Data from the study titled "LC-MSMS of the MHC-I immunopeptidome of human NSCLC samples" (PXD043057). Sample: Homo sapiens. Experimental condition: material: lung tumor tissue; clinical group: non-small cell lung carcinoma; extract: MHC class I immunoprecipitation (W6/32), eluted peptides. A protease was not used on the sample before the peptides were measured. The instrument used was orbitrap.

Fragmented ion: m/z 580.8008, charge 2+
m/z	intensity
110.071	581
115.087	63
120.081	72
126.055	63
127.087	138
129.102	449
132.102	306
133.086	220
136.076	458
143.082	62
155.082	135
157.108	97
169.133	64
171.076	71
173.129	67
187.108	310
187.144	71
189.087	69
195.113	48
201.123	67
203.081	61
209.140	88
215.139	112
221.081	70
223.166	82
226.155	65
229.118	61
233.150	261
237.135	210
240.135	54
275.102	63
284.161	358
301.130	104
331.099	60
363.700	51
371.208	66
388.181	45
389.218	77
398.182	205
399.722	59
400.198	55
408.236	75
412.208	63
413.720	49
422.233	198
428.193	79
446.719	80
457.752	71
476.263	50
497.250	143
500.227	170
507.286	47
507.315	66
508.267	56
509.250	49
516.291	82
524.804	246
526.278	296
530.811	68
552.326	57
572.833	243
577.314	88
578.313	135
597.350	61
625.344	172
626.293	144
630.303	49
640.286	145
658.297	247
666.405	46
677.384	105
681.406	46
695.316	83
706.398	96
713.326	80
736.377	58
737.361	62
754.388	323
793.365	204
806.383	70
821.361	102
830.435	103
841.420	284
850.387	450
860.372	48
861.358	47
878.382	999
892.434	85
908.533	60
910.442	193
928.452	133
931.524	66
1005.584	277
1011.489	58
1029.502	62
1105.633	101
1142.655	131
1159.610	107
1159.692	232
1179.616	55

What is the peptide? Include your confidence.
1. KPYHVESSTL (prob. 99%)

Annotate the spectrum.
y1+ 132.102, y2+ 233.150, b2+ 226.155, b3+ 389.218, b4+ 526.278, b5+ 625.344, b6+ 754.388, b7+ 841.420, b8+ 928.452, b9+ 1029.502, y2-H2O+ 215.139, b3-H2O+ 371.208, b4-H2O+ 508.267, b4-NH3+ 509.250, b6-H2O+ 736.377, b6-NH3+ 737.361, b7-H2O++ 412.208, b8-H2O+ 910.442, b9-H2O+ 1011.489, a5+ 597.350, internal PYH 398.182, internal YHV 400.198, internal PYHV 497.250, internal PYHVE 626.293, internal PYHVES 713.326, imm(H) 110.071, imm(Y) 136.076
Further peaks fit a co-eluting peptide: RPMDGTYGPPA (2+, m/z 581.27): y2+ 187.108, y3+ 284.161, b4+ 500.227, b6+ 658.297, b7+ 821.361, b8+ 878.382